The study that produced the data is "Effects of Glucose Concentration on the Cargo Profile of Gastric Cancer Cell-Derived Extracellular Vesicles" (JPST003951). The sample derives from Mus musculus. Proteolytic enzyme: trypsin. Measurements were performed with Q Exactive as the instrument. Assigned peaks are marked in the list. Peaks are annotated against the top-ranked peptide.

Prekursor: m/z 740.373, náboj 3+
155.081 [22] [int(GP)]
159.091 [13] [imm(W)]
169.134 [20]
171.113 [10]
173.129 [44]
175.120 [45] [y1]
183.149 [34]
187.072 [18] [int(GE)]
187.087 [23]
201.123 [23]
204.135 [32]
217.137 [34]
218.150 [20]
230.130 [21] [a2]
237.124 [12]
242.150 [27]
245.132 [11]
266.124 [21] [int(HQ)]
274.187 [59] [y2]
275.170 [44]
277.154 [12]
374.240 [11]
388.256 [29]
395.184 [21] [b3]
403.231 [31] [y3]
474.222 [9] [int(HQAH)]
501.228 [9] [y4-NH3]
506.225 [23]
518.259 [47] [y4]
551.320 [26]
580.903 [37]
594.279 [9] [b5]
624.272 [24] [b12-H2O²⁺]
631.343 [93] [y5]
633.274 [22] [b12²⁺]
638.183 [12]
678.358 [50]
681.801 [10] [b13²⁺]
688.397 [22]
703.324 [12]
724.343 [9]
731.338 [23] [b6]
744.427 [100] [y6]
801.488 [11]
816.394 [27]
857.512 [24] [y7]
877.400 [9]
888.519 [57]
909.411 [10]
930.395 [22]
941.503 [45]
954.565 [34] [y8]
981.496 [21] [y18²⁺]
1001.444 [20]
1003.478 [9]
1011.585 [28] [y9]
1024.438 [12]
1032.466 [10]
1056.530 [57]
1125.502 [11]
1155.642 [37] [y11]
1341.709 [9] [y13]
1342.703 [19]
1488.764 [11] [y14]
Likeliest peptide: AWHQAHFGEGSGPILLDEVR
Match confidence: near certain
Competing matches: none
Molecular formula: C100H147N29O29
Matched intensity: 46%
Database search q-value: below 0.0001
Organism: Mus musculus
Residues whose order the peaks leave open: A1-W2, Q4-A5, G8-E9, G10-S11